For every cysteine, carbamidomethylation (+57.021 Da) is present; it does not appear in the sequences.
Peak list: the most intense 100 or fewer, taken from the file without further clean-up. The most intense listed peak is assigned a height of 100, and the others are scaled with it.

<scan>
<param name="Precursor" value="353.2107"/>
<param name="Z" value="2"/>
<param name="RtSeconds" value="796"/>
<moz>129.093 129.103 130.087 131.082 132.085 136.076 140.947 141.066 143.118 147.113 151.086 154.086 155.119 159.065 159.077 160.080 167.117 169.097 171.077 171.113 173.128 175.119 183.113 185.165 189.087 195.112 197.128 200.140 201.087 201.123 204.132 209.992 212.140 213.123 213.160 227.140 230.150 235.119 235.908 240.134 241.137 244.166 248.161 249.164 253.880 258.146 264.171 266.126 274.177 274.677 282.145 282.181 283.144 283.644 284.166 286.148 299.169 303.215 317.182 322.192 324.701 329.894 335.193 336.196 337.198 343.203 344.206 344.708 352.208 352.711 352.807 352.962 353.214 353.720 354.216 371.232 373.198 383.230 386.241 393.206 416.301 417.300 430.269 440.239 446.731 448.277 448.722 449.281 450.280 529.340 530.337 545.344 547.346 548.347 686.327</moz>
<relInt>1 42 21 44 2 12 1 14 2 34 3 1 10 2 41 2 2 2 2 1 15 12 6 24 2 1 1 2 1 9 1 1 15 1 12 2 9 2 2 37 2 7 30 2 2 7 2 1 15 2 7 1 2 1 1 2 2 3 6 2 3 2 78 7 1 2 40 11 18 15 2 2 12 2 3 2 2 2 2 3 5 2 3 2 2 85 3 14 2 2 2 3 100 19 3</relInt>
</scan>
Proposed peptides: {"GTVISTK": "99%"}
Modifications: none; Elemental formula: C30H56N8O11; Calculated mass: 704.4069 Da; Matched intensity: 80%; Organism: Dictyostelium discoideum; Neutral mass: 704.407 Da; Order taken from the database: none
Assignments:
| m/z | ion |
|---|---|
| 129.103 | y1-H2O |
| 130.087 | y1-NH3 |
| 131.082 | a2 |
| 132.085 | a2 13C |
| 141.066 | b2-H2O |
| 147.113 | y1 |
| 159.077 | b2 |
| 160.080 | b2 13C |
| 171.077 | internal-ST-H2O |
| 173.128 | internal-TV-CO |
| 183.113 | internal-TV-H2O |
| 185.165 | internal-VI-CO |
| 189.087 | internal-ST |
| 201.123 | internal-TV |
| 213.160 | internal-VI |
| 230.150 | a3 |
| 240.134 | b3-H2O |
| 241.137 | b3-H2O 13C |
| 248.161 | y2 |
| 249.164 | y2 13C |
| 258.146 | b3 |
| 274.177 | y5 2+ |
| 274.677 | y5 2+ 13C |
| 317.182 | y3-H2O |
| 324.701 | y6 2+ |
| 335.193 | y3 |
| 336.196 | y3 13C |
| 337.198 | y3 13C2 |
| 344.206 | precursor-H2O 2+ |
| 344.708 | precursor-H2O 2+ 13C |
| 353.214 | precursor 2+ |
| 371.232 | b4 |
| 430.269 | y4-H2O |
| 448.277 | y4 |
| 449.281 | y4 13C |
| 529.340 | y5-H2O |
| 547.346 | y5 |
| 548.347 | y5 13C |

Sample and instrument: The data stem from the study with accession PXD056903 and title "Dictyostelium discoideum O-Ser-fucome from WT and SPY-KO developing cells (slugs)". Sample from Dictyostelium discoideum. Proteins were cut into peptides with trypsin. Instrument: Q Exactive Plus, HCD.